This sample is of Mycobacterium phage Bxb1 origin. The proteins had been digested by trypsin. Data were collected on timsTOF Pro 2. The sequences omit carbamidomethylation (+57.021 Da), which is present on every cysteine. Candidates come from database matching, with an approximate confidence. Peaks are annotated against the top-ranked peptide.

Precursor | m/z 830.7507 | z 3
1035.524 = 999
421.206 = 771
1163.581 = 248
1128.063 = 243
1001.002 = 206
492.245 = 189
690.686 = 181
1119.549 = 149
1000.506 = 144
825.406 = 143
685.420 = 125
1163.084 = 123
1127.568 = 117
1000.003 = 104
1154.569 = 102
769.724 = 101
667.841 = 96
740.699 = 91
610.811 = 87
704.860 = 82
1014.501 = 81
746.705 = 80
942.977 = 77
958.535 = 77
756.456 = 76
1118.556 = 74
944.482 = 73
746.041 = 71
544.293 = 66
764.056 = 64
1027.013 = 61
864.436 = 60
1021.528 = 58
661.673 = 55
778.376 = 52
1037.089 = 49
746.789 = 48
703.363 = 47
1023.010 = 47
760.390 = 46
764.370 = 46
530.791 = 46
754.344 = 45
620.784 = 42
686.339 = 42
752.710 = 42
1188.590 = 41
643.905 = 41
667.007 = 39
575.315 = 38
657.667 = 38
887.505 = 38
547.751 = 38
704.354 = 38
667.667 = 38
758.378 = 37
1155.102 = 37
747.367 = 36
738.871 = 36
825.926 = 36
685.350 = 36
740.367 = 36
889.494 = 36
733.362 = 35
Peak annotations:
- 421.206: y4
- 492.245: y5
- 1014.501: y10
- 685.420: b7
- 756.456: b8
- 887.505: b9
- 958.535: b10
- 610.811: b12++
- 667.841: b13++
- 703.363: b14++
- 738.871: b15++
- 942.977: b19++
- 1000.003: b20++
- 1035.524: b21++
- 1127.568: b23++
- 1163.084: b24++
- 544.293: b11-H2O++
- 1027.013: b21-NH3++
- 1118.556: b23-H2O++
- 1154.569: b24-NH3++
- 1000.506: b20++ M+1
- 1001.002: b20++ M+2
- 1128.063: b23++ M+1
- 1163.581: b24++ M+1
Interpretation: TKVATAIAMAFDNAALHGTNAPSAF, very high, 99%
Modifications: none
Elemental formula: C110H172N30O34S
Calculated monoisotopic mass: 2489.2373 Da
Error: -2.8 ppm
Cleavages seen: 13 of 24
Source protein: Major capsid protein (14, Q9B0A7)
Position in protein: 115-139
Termini: one end was not made by the enzyme